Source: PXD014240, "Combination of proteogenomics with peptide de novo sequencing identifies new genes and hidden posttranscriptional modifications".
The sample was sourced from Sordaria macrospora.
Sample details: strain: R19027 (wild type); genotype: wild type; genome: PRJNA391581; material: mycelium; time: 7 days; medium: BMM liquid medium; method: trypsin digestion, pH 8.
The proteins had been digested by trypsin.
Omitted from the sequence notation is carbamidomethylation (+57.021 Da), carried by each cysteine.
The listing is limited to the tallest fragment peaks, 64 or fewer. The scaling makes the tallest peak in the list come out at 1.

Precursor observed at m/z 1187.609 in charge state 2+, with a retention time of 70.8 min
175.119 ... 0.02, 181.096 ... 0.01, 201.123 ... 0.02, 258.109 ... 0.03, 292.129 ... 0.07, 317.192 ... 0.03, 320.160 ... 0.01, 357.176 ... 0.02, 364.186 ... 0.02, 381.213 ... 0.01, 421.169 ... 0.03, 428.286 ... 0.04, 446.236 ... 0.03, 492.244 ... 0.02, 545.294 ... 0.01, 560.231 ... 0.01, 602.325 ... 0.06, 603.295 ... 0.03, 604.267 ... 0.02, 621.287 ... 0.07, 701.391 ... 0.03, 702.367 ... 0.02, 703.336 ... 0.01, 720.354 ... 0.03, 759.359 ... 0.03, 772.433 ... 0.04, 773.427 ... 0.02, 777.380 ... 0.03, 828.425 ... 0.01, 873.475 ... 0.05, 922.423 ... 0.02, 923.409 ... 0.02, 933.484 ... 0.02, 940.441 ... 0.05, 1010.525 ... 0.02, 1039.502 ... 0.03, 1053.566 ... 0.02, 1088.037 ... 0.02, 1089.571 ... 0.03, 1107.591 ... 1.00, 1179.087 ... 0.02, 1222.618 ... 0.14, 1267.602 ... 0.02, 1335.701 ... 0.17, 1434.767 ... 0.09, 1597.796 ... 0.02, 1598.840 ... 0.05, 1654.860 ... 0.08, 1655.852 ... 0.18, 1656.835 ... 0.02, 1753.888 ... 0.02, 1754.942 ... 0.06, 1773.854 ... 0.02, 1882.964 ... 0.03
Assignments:
mz,ion
175.119,y1+ +R
317.192,y3+ +AA
446.236,y4+ +E
602.325,y6+ +GV
701.391,y7+ +V
772.433,y8+ +A
873.475,y9+ +T
1010.525,y10+ +H
1107.591,y11+ +P
1222.618,y12+ +D
1335.701,y13+ +L
1434.767,y14+ +V
1654.860,y16+ +GY
1882.964,y18+ +EV
201.123,b2+ +SL
364.186,b3+ +Y
492.244,b4+ +Q
621.287,b5+ +E
720.354,b6+ +V
777.380,b7+ +G
940.441,b8+ +Y
1039.502,b9+ +V
1089.571,y11-H2O+
603.295,y12-NH3++
933.484,y18-NH3++
604.267,b5-NH3+
703.336,b6-NH3+
759.359,b7-H2O+
922.423,b8-H2O+
923.409,b8-NH3+
1179.087,precursor-NH3++
258.109,int QE
292.129,int YQ
320.160,int VGY
357.176,int QEV
421.169,int YQE
Sequences that fit:
1. SLYQEVGYVLDPHTAVGVEAAR | 0.99
Theoretical neutral mass: 2373.1965 Da
Bond coverage: 18 of 21
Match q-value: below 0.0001
Neutral mass: 2373.203 Da